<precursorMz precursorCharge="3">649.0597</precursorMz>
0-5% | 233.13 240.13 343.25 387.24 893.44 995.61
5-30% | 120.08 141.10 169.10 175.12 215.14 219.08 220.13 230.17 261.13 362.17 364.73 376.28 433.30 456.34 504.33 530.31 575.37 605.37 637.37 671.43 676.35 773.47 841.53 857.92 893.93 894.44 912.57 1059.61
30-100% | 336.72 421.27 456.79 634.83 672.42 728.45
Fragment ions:
  376.28 y1 +K(+229.16)
  433.30 y2 +G
  504.33 y3 +A
  575.37 y4 +A
  672.42 y5 +P
  336.72 y5 2+
  773.47 y6 +T
  387.24 y6 2+
  343.25 b1 +(+229.16)-L
  456.34 b2 +I
  671.43 b5 +SGA
  728.45 b6 +G
  841.53 b7 +L
  912.57 b8 +A
  1059.61 b9 +M(+15.99)
  995.61 b9-CH4SO
  141.10 int(PA-CO)
  169.10 int(PA)
  215.14 int(LT)
  219.08 int(AM(+15.99))
  233.13 int(M(+15.99)L-CO)
  240.13 int(PAA)
  261.13 int(M(+15.99)L)
  362.17 int(M(+15.99)LT)
  230.17 whole tag
Best hit: (+229.16)-LISGAGLAM(+15.99)LTPAAGK(+229.16)
Certainty: 50%
Close rivals: (+229.16)-LLSGAGLAM(+15.99)LTPAAGK(+229.16) (50%)
The I/L forms fit the peaks equally well.
Observed mass: 1944.157 Da

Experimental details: Sample: Oceanidesulfovibrio marinus. Recorded for this sample: run type: fraction series; strain: CS1; material: cells. Proteolysis was carried out with trypsin. Mass spectrometer: Q Exactive Plus. Fragmentation method: HCD.